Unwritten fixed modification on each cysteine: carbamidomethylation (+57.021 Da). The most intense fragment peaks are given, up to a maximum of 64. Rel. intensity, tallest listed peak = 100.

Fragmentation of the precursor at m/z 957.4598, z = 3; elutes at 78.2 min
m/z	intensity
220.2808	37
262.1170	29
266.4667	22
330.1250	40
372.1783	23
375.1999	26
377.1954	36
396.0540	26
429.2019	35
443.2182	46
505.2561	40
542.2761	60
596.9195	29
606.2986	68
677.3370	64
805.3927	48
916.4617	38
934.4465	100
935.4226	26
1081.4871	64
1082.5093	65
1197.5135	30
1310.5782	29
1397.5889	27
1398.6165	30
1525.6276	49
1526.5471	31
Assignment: VAEEIIFNVQTTGASNDFEQATQMAR (confidence 90%)
PTMs: none
Elemental formula: C122H192N34O44S
Calculated mass: 2869.3552 Da
Precursor error: +0.8 ppm
Cleavages seen: 11 of 25
Protein: ATP-dependent zinc metalloprotease FtsH (ftsH, O69076)
Location: 509-534
Taxon: Streptococcus pneumoniae
Precursor neutral mass: 2869.358 Da
Peak labels: 934.4465 y8, 606.2986 y5, 677.3370 y6, 542.2761 b5, 805.3927 y7, 505.2561 y4, 916.4617 b8, 377.1954 y3, 429.2019 b4, 262.1170 int FN, 1310.5782 y11, 1397.5889 y12, 375.1999 int IFN

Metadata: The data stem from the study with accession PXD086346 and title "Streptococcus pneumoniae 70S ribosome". Species sampled: Streptococcus pneumoniae TIGR4. Peptides were produced with trypsin as the protease. Acquired on Q Exactive HF.